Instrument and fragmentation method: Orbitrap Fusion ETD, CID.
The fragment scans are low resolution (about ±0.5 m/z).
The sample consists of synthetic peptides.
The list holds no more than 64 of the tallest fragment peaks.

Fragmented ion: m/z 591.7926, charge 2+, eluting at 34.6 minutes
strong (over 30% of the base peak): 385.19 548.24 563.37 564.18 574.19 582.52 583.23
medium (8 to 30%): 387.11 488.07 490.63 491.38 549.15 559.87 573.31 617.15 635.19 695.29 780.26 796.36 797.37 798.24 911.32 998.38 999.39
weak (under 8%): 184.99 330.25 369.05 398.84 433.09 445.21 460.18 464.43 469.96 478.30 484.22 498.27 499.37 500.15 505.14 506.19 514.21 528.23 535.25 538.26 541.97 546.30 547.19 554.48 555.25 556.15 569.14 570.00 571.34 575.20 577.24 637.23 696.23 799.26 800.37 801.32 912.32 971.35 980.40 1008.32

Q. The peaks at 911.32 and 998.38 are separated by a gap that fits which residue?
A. With a residue mass of 87.03, serine (S) matches the gap of 87.06.

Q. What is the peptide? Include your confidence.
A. SPSDTFYPIR (high)

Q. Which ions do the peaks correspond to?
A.
b2+ 184.99
b4-H2O+ 369.05
y3+ 385.19
b4+ 387.11
a5+ 460.18
b5+ 488.07
y8-H2O++ 490.63
y4+ 548.24
y4+ isotope 549.15
precursor-H2O++ 582.52
b6-H2O+ 617.15
b6+ 635.19
y5+ 695.29
y5+ isotope 696.23
b7-H2O+ 780.26
y6+ 796.36
y6+ isotope 797.37
b7+ 798.24
b7+ isotope 799.26
y7+ 911.32
y7+ isotope 912.32
y8+ 998.38
y8+ isotope 999.39
b9+ 1008.32

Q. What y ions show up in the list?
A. y3, y4, y5, y6, y7 and y8.

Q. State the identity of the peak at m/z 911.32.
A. Peak m/z 911.32 -> y7+: the last 7 residues (DTFYPIR), charge 1+.

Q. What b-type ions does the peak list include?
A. b2, b4, b5, b6, b7 and b9.